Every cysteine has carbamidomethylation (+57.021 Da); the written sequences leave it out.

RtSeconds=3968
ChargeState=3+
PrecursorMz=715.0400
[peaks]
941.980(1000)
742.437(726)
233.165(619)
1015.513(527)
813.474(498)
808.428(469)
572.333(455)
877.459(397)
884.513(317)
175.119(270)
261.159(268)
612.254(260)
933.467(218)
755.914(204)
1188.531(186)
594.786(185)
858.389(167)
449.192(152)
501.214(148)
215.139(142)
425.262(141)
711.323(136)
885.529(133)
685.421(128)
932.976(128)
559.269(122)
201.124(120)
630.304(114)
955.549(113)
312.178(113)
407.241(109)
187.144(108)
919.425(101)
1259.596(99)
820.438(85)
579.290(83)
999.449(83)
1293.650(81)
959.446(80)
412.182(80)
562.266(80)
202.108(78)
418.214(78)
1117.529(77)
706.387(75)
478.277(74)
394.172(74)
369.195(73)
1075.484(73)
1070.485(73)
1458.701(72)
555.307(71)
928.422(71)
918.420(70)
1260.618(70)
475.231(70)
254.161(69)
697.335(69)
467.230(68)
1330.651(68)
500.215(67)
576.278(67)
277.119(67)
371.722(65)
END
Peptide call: IFENEVRDGGAAAAGIFLHR - 99%
Modified residues: none
Chemical formula: C95H147N29O28
Explained intensity: 67%
Cleavages seen: 16 of 19
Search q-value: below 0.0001
Protein match: Mannuronan C-5-epimerase 4 (MEP4, D8LC73)
Residues: 708-727
Species: Ectocarpus siliculosus
Order taken from the database: R7-G10
Assignments:
* 175.119 = y1
* 233.165 = a2
* 261.159 = b2
* 277.119 = int(FE)
* 312.178 = y2
* 371.722 = y6(2+)
* 407.241 = y7(2+)
* 425.262 = y3
* 478.277 = y9(2+)
* 555.307 = y4-NH3
* 559.269 = b10(2+)
* 572.333 = y4
* 594.786 = b11(2+)
* 630.304 = b12(2+)
* 685.421 = y5
* 706.387 = y14(2+)
* 742.437 = y6
* 755.914 = y15(2+)
* 813.474 = y7
* 820.438 = y16(2+)
* 877.459 = y17(2+)
* 884.513 = y8
* 932.976 = y18-H2O(2+)
* 933.467 = y18-NH3(2+)
* 941.980 = y18(2+)
* 955.549 = y9
* 1015.513 = y19(2+)
* 1117.529 = b10
* 1259.596 = b12
* 1330.651 = b13
* 1458.701 = b15

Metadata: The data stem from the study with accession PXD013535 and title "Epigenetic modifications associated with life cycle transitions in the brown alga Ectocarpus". Organism: Ectocarpus siliculosus. Sample conditions: strain: Ec32; material: histones from isolated nuclei; extract: acid-extracted histones, SDS-PAGE gel band, protease digest. Proteins were digested with trypsin. MS/MS on Q Exactive HF-X, fragmentation by HCD.